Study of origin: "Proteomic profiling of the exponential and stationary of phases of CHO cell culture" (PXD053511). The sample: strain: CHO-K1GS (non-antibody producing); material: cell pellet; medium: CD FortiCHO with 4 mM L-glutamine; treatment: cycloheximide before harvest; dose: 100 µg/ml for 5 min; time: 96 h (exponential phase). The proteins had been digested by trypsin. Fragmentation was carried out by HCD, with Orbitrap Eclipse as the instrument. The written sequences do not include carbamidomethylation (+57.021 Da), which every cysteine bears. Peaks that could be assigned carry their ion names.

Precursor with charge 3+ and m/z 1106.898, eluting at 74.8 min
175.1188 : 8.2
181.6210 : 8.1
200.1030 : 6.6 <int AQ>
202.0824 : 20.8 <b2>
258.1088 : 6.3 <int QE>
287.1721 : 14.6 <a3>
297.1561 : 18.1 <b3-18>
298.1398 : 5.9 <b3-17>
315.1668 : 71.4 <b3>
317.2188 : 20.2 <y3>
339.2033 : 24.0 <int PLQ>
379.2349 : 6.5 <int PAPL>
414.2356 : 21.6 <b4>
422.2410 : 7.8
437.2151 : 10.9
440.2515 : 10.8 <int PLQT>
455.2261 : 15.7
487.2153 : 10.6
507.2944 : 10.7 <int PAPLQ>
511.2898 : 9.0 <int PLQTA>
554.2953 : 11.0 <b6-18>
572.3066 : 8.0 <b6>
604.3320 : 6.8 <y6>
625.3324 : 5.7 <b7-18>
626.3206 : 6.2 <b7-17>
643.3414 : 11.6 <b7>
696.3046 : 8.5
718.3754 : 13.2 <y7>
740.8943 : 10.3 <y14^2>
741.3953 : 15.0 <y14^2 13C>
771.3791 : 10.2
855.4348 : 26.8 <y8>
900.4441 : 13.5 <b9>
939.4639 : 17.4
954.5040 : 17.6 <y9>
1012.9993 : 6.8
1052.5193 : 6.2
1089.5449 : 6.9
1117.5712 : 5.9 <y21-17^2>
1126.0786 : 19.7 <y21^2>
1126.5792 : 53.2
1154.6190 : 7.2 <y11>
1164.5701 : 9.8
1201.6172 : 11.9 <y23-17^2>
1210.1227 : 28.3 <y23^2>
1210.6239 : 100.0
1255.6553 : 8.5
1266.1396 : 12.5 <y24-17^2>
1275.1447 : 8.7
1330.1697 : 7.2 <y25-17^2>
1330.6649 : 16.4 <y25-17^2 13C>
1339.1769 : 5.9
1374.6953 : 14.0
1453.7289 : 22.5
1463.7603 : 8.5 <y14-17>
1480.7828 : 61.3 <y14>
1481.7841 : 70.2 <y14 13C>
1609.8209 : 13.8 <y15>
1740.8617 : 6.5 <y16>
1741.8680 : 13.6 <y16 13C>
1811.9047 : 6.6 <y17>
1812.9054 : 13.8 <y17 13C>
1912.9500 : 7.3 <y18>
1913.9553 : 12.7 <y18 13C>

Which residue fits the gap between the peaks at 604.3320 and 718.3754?
The peaks are 114.0434 apart, matching asparagine (N) with residue mass 114.0429.

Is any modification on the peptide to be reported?
No, nothing to report.

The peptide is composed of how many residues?
It contains 32 residues.

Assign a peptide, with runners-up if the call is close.
NSLVSAAQEPAPLQTAMEPQTTVVHNATDGIK (0.99)

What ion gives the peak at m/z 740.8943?
mz=740.8943; ion=y14^2; description=the last 14 residues (PQTTVVHNATDGIK), charge 2+

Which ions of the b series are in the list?
b2, b3, b4, b6, b7 and b9.